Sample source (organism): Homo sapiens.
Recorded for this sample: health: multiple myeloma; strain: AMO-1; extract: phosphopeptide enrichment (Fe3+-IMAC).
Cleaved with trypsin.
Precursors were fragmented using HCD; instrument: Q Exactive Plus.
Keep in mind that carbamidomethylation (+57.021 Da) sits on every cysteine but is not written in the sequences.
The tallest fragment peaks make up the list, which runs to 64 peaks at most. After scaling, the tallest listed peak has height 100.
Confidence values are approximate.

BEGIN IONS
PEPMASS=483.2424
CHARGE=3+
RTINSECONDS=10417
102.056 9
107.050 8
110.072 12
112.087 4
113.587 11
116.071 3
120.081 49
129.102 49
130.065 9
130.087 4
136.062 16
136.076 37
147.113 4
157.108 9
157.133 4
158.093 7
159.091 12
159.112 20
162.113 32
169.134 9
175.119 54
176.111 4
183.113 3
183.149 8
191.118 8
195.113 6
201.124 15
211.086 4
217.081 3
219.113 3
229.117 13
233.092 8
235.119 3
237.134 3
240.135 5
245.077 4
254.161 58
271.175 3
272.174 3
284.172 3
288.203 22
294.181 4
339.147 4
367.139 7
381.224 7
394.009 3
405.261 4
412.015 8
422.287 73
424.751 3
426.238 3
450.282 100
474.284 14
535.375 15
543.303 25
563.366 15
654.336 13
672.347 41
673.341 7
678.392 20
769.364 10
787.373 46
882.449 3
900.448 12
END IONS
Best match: RPPVLDES(ph)WIR (prob. 0.99)
Elemental formula: C62H99N18O20P; Monoisotopic mass: 1446.7021 Da; Matched intensity: 59%; Organism: Homo sapiens; Observed mass: 1446.705 Da; Order not shown by the fragments: R1-P2, E7-S8
Fragment assignments:
| m/z | ion |
|---|---|
| 175.119 | y1+ |
| 288.203 | y2+ |
| 474.284 | y3+ |
| 254.161 | b2+ |
| 176.111 | b3++ |
| 450.282 | b4+ |
| 563.366 | b5+ |
| 678.392 | b6+ |
| 157.108 | y1-H2O+ |
| 158.093 | y1-NH3+ |
| 271.175 | y2-NH3+ |
| 543.303 | y4-H3PO4+ |
| 672.347 | y5-H3PO4+ |
| 787.373 | y6-H3PO4+ |
| 237.134 | b2-NH3+ |
| 422.287 | a4+ |
| 535.375 | a5+ |
| 195.113 | PP internal |
| 201.124 | LD-CO internal |
| 217.081 | DE-CO internal |
| 229.117 | LD internal |
| 245.077 | DE internal |
| 294.181 | PPV internal |
| 102.056 | E immonium |
| 112.087 | R-NH3 immonium |
| 159.091 | W immonium |